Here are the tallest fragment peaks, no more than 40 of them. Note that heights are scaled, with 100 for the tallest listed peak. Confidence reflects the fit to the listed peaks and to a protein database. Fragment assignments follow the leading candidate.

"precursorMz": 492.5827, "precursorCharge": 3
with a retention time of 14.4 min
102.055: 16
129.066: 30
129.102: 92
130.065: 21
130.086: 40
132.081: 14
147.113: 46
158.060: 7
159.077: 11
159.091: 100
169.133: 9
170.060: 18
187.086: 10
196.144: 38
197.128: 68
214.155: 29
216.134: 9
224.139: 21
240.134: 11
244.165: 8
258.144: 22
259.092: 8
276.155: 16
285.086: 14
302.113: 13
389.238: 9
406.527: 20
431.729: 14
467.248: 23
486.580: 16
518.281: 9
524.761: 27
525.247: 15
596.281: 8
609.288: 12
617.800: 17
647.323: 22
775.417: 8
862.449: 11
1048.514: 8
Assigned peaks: y1 +K at 147.113, y2 +E at 276.155, y3 +I at 389.238, y4 +E at 518.281, y5 +E at 647.323, y6 +K at 775.417, y7 +S at 862.449, y7 2+ at 431.729, y8 2+ +A at 467.248, y9 +D at 1048.514, y9 2+ at 524.761, y10 2+ +W at 617.800, y1-H2O at 129.102, y1-NH3 at 130.086, y2-H2O at 258.144, y10-NH3 2+ at 609.288, b2-H2O at 224.139, b4-H2O at 525.247, b5-H2O at 596.281, a2 at 214.155, prec-H2O 3+ at 486.580, internal AS at 159.077, internal SK at 216.134, internal EE at 259.092, internal WD at 302.113, imm E at 102.055, imm W at 159.091
First choice: QIWDASKEEIEK
Confidence in the match: confident, 99%
Mods: none | Molecular formula: C65H102N16O23 | Calculated monoisotopic mass: 1474.7304 Da | Precursor error: -2.8 ppm | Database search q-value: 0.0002 | Protein match: Putative creatinine amidohydrolase (Cst_c10320, L7VIX2) | Position in protein: 29-40 | Precursor neutral mass: 1474.726 Da | Stretches of unproven order: Q1-I2

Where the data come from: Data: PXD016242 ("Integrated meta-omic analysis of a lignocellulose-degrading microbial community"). Sample conditions: organism: SEM1b microbial consortium (Ruminiclostridium thermocellum, Coprothermobacter proteolyticus, Methanothermobacter thermautotrophicus and others); material: cells from culture; medium: spruce cellulose medium; time: 18 h. Proteins were digested with trypsin. The instrument in this experiment was Q Exactive; ions were fragmented by HCD.